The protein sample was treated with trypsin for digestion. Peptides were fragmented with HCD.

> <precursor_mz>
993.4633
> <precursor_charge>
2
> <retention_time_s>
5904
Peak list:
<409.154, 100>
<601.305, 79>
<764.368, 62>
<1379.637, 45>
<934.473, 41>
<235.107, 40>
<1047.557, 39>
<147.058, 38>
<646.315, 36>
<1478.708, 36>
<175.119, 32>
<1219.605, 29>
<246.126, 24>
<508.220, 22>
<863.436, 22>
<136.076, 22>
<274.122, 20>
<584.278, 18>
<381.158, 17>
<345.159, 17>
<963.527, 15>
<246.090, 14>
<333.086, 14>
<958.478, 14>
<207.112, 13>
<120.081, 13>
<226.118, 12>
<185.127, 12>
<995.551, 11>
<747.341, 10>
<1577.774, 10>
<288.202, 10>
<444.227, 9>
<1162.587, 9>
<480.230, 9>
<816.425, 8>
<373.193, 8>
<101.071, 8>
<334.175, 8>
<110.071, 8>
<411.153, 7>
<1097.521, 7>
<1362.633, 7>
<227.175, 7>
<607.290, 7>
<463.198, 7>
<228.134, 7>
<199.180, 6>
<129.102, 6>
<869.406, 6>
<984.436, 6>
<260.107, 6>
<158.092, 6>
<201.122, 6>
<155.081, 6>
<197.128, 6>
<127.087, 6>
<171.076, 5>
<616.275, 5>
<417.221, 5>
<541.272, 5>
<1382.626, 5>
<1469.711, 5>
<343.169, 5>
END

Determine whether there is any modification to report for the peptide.
Yes, it has carbamylation on the N-terminus and carbamidomethylation on C6.

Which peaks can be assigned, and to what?
175.119 → y1
417.221 → y4
601.305 → y6
764.368 → y7
863.436 → y8
934.473 → y9
1047.557 → y10
1162.587 → y11
1219.605 → y12
1379.637 → y13
1478.708 → y14
1577.774 → y15
409.154 → b3
508.220 → b4
607.290 → b5
158.092 → y1-NH3
343.169 → y3-NH3
584.278 → y6-NH3
747.341 → y7-NH3
381.158 → a3
480.230 → a4
185.127 → int. IA
260.107 → int. VC[Carbamidomethyl]
333.086 → int. C[Carbamidomethyl]GD
334.175 → int. AVY
136.076 → imm Y

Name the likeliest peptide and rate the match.
[Carbamyl]-YAMVVC[Carbamidomethyl]GDIAVYPSGNAR
Probability correct: 99%
Runners-up: none close

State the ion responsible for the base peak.
The identity of the m/z 409.154 peak is b3: the first 3 residues (YAM), charge 1+.

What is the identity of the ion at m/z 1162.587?
m/z 1162.587 is labelled y11, which refers to the last 11 residues (DIAVYPSGNAR), charge 1+.

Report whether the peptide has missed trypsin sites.
No.